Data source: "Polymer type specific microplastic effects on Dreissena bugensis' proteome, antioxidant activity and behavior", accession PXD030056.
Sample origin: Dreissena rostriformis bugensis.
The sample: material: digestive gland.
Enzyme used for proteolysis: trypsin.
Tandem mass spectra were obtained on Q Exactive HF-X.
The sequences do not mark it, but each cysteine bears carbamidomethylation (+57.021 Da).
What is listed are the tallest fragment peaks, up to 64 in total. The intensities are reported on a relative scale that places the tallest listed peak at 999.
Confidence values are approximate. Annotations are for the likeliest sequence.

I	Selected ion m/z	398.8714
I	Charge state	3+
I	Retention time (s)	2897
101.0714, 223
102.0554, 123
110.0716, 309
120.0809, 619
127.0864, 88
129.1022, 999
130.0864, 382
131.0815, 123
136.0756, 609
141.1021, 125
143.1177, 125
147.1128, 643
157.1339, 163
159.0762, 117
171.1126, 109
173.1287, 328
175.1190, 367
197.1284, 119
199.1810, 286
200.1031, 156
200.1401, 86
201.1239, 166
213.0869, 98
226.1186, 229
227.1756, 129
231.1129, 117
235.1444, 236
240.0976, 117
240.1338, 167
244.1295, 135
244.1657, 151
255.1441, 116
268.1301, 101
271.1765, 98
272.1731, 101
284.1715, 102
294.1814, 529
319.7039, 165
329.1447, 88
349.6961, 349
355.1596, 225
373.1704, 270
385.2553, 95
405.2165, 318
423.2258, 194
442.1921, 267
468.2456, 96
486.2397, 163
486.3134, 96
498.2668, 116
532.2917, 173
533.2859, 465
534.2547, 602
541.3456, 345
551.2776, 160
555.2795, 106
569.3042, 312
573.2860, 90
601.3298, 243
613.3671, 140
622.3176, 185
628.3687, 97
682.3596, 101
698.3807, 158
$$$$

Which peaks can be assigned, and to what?
- y1 +K, 147.1128
- y2 +F, 294.1814
- y3 +E, 423.2258
- y4 +Q, 551.2776
- y5 +A, 622.3176
- b2 +DK, 244.1295
- b3 +E, 373.1704
- b5 +LS, 573.2860
- y1-H2O, 129.1022
- y1-NH3, 130.0864
- y3-H2O, 405.2165
- y4-NH3, 534.2547
- b2-H2O, 226.1186
- b3-H2O, 355.1596
- b4-H2O, 468.2456
- b5-H2O, 555.2795
- internal AQE, 329.1447
- imm. Q, 101.0714
- imm. E, 102.0554
- imm. F, 120.0809

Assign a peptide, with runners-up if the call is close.
DKELSAQEFK
How sure: secure, 99%

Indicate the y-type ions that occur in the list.
y1, y2, y3, y4 and y5.